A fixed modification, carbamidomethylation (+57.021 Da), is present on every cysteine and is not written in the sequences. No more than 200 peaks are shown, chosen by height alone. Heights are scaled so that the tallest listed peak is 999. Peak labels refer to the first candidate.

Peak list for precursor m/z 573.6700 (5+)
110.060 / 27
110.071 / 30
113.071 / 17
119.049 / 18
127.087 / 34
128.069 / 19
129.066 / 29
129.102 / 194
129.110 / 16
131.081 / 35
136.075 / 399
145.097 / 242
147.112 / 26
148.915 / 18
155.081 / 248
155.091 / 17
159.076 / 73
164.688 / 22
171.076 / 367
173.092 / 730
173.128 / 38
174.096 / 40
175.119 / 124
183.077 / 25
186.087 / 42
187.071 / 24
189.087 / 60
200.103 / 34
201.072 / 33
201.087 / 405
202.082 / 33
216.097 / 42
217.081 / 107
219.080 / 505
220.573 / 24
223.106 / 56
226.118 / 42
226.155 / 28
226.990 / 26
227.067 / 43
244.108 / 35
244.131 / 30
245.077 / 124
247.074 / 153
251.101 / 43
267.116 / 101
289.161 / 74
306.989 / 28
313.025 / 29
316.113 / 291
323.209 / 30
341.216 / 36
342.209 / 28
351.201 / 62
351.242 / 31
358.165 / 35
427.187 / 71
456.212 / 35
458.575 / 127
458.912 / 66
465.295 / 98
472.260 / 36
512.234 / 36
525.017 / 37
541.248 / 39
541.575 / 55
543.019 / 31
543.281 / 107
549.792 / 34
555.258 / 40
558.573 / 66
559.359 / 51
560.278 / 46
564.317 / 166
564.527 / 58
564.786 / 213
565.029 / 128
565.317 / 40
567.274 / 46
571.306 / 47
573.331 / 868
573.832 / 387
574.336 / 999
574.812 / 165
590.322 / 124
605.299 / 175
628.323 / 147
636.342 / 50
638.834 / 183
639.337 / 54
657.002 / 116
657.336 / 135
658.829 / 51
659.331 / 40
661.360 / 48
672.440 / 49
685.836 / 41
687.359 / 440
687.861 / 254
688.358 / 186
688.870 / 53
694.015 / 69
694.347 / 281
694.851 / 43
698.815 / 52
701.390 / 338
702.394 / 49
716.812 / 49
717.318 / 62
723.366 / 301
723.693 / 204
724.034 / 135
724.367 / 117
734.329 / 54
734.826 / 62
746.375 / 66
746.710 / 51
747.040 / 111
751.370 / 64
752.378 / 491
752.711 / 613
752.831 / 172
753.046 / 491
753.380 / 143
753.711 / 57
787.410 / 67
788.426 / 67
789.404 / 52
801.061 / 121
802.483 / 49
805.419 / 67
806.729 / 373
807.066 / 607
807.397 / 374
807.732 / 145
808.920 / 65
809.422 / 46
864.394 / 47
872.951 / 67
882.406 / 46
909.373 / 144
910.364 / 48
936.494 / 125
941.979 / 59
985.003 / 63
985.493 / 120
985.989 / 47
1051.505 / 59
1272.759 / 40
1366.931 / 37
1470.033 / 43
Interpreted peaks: 175.119 y1, 636.342 y5, 751.370 y6, 936.494 y8, 1051.505 y9, 638.834 y11^2, 687.359 y12^2, 458.575 y12^3, 808.920 y15^2, 872.951 y16^2, 985.003 y18^2, 657.002 y18^3, 723.366 y20^3, 752.378 y21^3, 806.729 y22^3, 201.087 b2, 316.113 b3, 183.077 b2-H2O, 173.092 a2, 226.118 internal AAT-H2O, 244.131 internal AAT, 323.209 internal PPK, 110.071 immonium H, 136.075 immonium Y, 174.096 a2+i, 458.912 y12^3+i, 639.337 y11^2+i, 657.336 y18^3+i, 687.861 y12^2+i, 688.358 y12^2+2i, 752.711 y21^3+i, 753.046 y21^3+2i, 753.380 y21^3+3i, 807.066 y22^3+i, 807.397 y22^3+2i, 807.732 y22^3+3i, 809.422 y15^2+i
Candidate peptides: {"AEDMYSAQSHQAATPPKDGKN(deam)SQVFR": 0.95}
PTMs: deamidation on N21 | Chemical formula: C121H186N36O43S | Calculated mass: 2863.3195 Da | Error: -2.1 ppm | Matched intensity: 42% | Backbone bonds with an ion: 15 of 25 | Protein: G-protein coupled receptor family C group 5 member C (GPRC5C, Q9NQ84) | Location: 410-435 | Organism: Homo sapiens | Observed mass: 2863.314 Da | Stretches of unproven order: A1-E2, A7-Q8, S9-H10, A12-T14, P16-K17, G19-K20, S22-F25

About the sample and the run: The sample was obtained from Homo sapiens. Protease used: trypsin. Ions fragmented via HCD.